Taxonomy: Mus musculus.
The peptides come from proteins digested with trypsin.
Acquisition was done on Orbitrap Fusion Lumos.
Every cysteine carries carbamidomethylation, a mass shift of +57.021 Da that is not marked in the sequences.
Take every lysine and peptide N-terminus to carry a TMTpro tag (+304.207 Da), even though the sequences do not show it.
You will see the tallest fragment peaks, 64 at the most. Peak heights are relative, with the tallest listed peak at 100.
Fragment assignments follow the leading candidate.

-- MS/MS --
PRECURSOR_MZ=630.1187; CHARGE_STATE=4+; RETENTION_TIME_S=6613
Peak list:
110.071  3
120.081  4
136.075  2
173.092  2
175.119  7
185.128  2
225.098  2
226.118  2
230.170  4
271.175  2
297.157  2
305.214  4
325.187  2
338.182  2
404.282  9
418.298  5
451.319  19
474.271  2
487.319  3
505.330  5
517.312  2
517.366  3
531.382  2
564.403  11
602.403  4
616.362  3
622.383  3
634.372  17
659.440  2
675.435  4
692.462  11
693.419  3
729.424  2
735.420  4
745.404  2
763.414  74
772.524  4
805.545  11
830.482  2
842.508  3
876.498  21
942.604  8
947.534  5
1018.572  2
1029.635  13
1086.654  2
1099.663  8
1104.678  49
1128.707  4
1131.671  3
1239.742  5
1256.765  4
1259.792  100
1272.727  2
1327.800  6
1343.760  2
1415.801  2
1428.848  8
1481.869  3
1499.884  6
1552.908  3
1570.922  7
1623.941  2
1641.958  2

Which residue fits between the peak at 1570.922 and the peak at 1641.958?
The two peaks differ by 71.036; this matches alanine (A), residue mass 71.037.

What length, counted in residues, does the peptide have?
The peptide has 18 residues.

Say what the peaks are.
y1 +K at 451.319; y2 +L at 564.403; y3 +Q at 692.462; y4 +L at 805.545; y5 +H at 942.604; y6 +S at 1029.635; y7 +V at 1128.707; y8 +Q at 1256.765; y9 +A at 1327.800; y10 +T at 1428.848; y11 +A at 1499.884; y12 +A at 1570.922; y13 +A at 1641.958; b1 +V at 404.282; b2 +T at 505.330; b3 +E at 634.372; b4 +E at 763.414; b5 +L at 876.498; b6 +A at 947.534; b7 +A at 1018.572; y3-NH3 at 675.435; y8-NH3 at 1239.742; y11-H2O at 1481.869; y12-H2O at 1552.908; y13-H2O at 1623.941; b2-H2O at 487.319; b3-H2O at 616.362; b4-H2O at 745.404; a4 at 735.420; internal-AT at 173.092; internal-LA at 185.128; internal-SH at 225.098; internal-SHL at 338.182; immonium H at 110.071; intact tag at 305.214

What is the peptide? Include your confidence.
VTEELAAATAQVSHLQLK
Confidence in the match: very high

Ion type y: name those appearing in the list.
y1, y2, y3, y4, y5, y6, y7, y8, y9, y10, y11, y12 and y13.

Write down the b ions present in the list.
b1, b2, b3, b4, b5, b6 and b7.

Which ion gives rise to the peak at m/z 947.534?
What appears at m/z 947.534 is b6, namely the first 6 residues (VTEELA), charge 1+.